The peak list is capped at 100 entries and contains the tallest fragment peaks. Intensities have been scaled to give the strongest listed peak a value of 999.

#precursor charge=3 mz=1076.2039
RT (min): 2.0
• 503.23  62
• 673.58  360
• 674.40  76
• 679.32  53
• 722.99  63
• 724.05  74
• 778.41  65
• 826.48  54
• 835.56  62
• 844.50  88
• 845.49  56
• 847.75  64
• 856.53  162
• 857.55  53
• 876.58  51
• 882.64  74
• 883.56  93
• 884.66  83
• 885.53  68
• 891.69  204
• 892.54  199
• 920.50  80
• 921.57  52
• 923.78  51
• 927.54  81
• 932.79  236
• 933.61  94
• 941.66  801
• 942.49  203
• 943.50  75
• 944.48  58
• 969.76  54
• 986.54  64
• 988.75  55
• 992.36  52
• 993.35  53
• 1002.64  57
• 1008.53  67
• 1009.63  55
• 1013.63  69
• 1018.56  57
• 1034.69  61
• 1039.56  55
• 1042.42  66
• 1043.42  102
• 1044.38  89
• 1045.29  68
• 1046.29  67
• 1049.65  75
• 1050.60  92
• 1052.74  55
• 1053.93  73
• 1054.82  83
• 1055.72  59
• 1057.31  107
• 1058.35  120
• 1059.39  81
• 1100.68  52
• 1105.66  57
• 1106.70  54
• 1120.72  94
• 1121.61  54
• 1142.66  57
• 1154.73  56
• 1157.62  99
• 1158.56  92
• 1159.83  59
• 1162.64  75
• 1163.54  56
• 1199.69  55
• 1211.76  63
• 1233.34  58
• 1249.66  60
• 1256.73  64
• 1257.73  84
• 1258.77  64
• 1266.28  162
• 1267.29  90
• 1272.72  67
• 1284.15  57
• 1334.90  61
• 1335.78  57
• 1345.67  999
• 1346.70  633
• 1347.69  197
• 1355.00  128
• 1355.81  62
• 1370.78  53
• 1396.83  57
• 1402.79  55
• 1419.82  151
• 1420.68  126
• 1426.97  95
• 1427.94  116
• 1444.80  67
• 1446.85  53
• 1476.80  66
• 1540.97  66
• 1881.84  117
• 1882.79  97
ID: NVIC(cam)DIDGVLM(ox)HDNVAVPGAAEFLTGILEK, probability 90%
Modifications: carbamidomethylation on C4 and oxidation on M11
Formula: C141H228N36O46S2
Calculated mass: 3225.6050 Da
Cleavages seen: 13 of 29
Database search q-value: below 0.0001
Order not shown by the fragments: N1-C4, D5-I6, D7-V9, L10-V15, P18-G19, F23-L24, T25-I27, L28-E29
Identified fragments:
| m/z | ion |
|---|---|
| 673.58 | y13^2 |
| 856.53 | b15^2 |
| 891.69 | b16^2 |
| 920.50 | y8 |
| 921.57 | y8 13C |
| 932.79 | b17-H2O^2 or b17-NH3^2 |
| 941.66 | b17^2 |
| 986.54 | b9 |
| 1018.56 | b19^2 |
| 1049.65 | y9 |
| 1053.93 | b20^2 |
| 1120.72 | y10 |
| 1121.61 | y10 13C |
| 1256.73 | y24^2 |
| 1284.15 | b24^2 |
| 1345.67 | y13 |
| 1346.70 | y13 13C |
| 1370.78 | y26^2 |
| 1419.82 | b27^2 |
| 1444.80 | y14 |
| 1540.97 | b29^2 |
| 1881.84 | b17 |
| 1882.79 | b17 13C |

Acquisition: Digestion enzyme: trypsin. Mass spectrometer used: LTQ Orbitrap Velos. The fragment scans are low resolution (about ±0.5 m/z).